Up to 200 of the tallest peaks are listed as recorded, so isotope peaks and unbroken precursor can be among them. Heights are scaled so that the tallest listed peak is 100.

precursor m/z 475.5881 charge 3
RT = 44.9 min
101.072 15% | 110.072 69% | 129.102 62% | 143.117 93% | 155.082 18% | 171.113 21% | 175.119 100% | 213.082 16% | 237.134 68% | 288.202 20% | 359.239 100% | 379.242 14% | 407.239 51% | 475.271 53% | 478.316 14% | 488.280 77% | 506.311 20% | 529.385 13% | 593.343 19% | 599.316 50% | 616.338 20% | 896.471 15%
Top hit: GLVHVSTDQEALR
P(correct): 99%
Modifications: none | Elemental formula: C60H101N19O21 | Mass error: +0.4 ppm | Share of listed intensity explained: 79% | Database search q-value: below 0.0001
Identified fragments:
ion	m/z
Imm-Q	101.072
Imm-H	110.072
a2	143.117
b2	171.113
y1	175.119
int(VH)	237.134
y2	288.202
y3	359.239
a4	379.242
b4	407.239
y4	488.280
b5	506.311
b6	593.343
y5-NH3	599.316
y5	616.338

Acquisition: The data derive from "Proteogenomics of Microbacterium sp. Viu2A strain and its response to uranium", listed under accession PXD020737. The sample is from Microbacterium sp. Recorded for this sample: strain: Viu2A. Protease: trypsin. The experiment used Q Exactive HF as its mass spectrometer.